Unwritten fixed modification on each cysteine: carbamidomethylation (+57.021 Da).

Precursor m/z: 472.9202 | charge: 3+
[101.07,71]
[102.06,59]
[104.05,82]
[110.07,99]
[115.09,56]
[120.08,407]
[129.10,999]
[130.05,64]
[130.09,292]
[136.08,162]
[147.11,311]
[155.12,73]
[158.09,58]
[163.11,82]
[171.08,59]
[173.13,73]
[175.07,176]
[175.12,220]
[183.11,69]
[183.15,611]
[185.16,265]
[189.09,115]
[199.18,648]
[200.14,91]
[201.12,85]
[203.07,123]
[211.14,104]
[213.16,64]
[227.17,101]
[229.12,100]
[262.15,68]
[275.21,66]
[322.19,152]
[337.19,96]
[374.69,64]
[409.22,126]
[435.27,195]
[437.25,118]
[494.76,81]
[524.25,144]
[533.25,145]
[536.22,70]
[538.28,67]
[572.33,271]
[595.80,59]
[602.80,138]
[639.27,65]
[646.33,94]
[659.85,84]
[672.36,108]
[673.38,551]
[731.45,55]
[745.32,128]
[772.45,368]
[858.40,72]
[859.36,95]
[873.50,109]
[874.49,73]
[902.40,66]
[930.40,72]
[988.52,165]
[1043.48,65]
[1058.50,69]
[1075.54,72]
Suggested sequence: LLDSN(deam)TVTHLFR
Probability: 0.99
Mods: deamidation on N5; Calculated mass: 1415.7409 Da; Mass error: -1.5 ppm; Share of listed intensity explained: 40%; Bonds covered: 10 of 11; Neutral mass: 1415.739 Da
Peak assignments: 175.12: y1 | 322.19: y2 | 435.27: y3 | 572.33: y4 | 673.38: y5 | 337.19: y5 2+ | 772.45: y6 | 873.50: y7 | 437.25: y7 2+ | 988.52: y8 | 494.76: y8 2+ | 1075.54: y9 | 538.28: y9 2+ | 595.80: y10 2+ | 227.17: b2 | 158.09: y1-NH3 | 199.18: a2 | 110.07: imm(H) | 120.08: imm(F) | 874.49: y7 isotope

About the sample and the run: The sample material stems from Xenopus tropicalis. Conditions of this sample: material: whole embryo lysate, soluble fraction; genotype: mink1 crispant; treatment: Cas9 with mink1 sgRNA injection; time: stage 10. Analysis was carried out on LTQ Orbitrap Elite.